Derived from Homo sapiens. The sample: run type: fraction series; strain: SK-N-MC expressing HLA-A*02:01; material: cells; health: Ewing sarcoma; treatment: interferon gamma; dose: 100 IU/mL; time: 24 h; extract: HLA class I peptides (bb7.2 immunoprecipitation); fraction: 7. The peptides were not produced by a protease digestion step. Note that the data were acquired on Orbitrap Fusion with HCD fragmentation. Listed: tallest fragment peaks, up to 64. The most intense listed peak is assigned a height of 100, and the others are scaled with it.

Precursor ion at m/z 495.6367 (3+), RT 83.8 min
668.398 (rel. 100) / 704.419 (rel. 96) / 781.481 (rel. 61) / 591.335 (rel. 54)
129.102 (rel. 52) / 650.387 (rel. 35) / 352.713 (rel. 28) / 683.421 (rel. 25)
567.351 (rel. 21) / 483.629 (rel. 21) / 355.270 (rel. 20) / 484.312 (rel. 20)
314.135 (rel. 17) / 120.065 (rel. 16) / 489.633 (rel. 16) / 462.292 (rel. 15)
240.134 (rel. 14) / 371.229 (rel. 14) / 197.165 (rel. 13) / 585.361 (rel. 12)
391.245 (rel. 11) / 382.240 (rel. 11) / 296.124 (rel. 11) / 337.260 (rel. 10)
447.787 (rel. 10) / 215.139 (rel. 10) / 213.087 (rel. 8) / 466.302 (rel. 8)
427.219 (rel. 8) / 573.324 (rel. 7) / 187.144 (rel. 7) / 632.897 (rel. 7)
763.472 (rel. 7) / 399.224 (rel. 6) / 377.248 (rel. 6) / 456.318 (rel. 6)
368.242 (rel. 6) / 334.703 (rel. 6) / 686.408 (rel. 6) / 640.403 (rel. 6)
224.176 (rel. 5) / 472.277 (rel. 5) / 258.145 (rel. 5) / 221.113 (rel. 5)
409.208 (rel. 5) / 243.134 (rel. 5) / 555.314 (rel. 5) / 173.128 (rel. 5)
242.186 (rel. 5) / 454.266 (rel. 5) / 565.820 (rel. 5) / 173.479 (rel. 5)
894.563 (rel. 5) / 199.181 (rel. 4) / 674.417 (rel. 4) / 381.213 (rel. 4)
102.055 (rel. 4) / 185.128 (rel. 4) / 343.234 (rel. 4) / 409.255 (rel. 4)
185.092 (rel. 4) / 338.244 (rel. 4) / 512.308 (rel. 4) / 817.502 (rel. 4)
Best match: KLLPDTILEKLTT
Match confidence: high
Not ruled out: n/a
PTMs: none
Chemical formula: C68H121N15O21
Theoretical neutral mass: 1483.8861 Da
Mass error: +1.4 ppm
Share of listed intensity explained: 82%
Cleavages seen: 9 of 12
From protein: U3 small nucleolar RNA-associated protein NOL7 (NOL7, Q9UMY1)
Protein positions: 112-124
Taxon: Homo sapiens
Fragment annotation: 120.065 (y1) | 221.113 (y2) | 462.292 (y4) | 591.335 (y5) | 704.419 (y6) | 352.713 (y6++) | 817.502 (y7) | 409.255 (y7++) | 565.820 (y10++) | 242.186 (b2) | 355.270 (b3) | 567.351 (b5) | 668.398 (b6) | 334.703 (b6++) | 781.481 (b7) | 391.245 (b7++) | 894.563 (b8) | 447.787 (b8++) | 512.308 (b9++) | 632.897 (b11++) | 683.421 (b12++) | 102.055 (y1-H2O) | 573.324 (y5-H2O) | 686.408 (y6-H2O) | 224.176 (b2-H2O) | 337.260 (b3-H2O) | 338.244 (b3-NH3) | 650.387 (b6-H2O) | 763.472 (b7-H2O) | 382.240 (b7-H2O++) | 674.417 (b12-H2O++) | 640.403 (a6) | 489.633 (precursor-H2O+++) | 185.092 (internal PD-CO) | 187.144 (internal TI-CO) | 213.087 (internal PD) | 215.139 (internal TI) | 240.134 (internal EK-H2O) | 243.134 (internal LE) | 258.145 (internal EK) | 296.124 (internal PDT-H2O) | 314.135 (internal PDT) | 343.234 (internal KLT) | 371.229 (internal LEK) | 427.219 (internal LPDT) | 472.277 (internal EKLT) | 484.312 (internal ILEK)